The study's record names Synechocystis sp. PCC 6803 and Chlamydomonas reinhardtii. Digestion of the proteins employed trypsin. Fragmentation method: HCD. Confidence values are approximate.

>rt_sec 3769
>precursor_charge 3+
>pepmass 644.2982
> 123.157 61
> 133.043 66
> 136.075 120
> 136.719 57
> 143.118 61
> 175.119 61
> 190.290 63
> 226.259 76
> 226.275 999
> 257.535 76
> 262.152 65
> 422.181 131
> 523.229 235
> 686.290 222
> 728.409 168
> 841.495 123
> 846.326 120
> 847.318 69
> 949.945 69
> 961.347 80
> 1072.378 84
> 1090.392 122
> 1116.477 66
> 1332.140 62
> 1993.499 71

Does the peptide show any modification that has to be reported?
Yes, list carbamidomethylation on C11 and carbamidomethylation on C14.

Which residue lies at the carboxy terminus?
Arginine, i.e. R.

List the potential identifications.
* KVLQMAGIEDC(+57.02)YTC(+57.02)SR 99%

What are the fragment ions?
mz,ion
133.043,immonium C(cam)
136.075,immonium Y
175.119,y1
262.152,y2
422.181,y3
523.229,y4
686.290,y5
728.409,b7
841.495,b8
846.326,y6
961.347,y7
1072.378,y8-18
1090.392,y8

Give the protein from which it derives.
Small ribosomal subunit protein uS5 (CHLRE_01g039250v5, A0A2K3E794, Chlamydomonas reinhardtii), residues 210 to 225.

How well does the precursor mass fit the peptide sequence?
m/z (calc) = 644.2988; error = -1.0 ppm.